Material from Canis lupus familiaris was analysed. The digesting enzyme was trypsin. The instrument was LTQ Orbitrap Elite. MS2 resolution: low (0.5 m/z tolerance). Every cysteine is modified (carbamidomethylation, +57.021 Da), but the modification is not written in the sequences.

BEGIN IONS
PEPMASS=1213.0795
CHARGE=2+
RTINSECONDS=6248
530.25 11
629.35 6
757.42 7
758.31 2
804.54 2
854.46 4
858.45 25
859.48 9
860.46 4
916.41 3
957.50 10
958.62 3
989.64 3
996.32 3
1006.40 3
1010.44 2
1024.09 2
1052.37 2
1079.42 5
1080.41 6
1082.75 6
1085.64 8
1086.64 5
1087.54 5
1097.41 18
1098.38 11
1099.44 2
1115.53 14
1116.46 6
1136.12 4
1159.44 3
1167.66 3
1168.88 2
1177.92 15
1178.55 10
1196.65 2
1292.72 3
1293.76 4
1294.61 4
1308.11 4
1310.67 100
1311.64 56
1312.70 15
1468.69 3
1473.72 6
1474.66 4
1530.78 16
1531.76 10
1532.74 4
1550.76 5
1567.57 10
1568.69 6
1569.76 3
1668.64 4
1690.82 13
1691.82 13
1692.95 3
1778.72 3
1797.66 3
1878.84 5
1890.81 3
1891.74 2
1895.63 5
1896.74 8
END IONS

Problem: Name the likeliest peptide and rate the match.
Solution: TCWSSLCGYPQQVTQVQVQR
Assignment confidence: 99%

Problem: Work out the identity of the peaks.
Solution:
530.25	y4
629.35	y5
757.42	y6
758.31	y6 M+1
858.45	y7
859.48	y7 M+1
957.50	y8
958.62	y8 M+1
989.64	y17 2+
1082.75	y18 2+
1085.64	y9
1086.64	y9 M+1
1097.41	b9-H2O
1098.38	b9-H2O M+1
1115.53	b9
1116.46	b9 M+1
1196.65	y10-NH3
1292.72	y11-H2O
1293.76	y11-NH3
1310.67	y11
1311.64	y11 M+1
1468.69	b12
1473.72	y12
1474.66	y12 M+1
1530.78	y13
1531.76	y13 M+1
1550.76	b13-NH3
1567.57	b13
1568.69	b13 M+1
1668.64	b14
1690.82	y14
1691.82	y14 M+1
1778.72	b15-H2O
1878.84	b16-NH3
1890.81	y16
1891.74	y16 M+1

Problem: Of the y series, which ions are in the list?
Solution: y4, y5, y6, y7, y8, y9, y11, y12, y13, y14, y16, y17 and y18.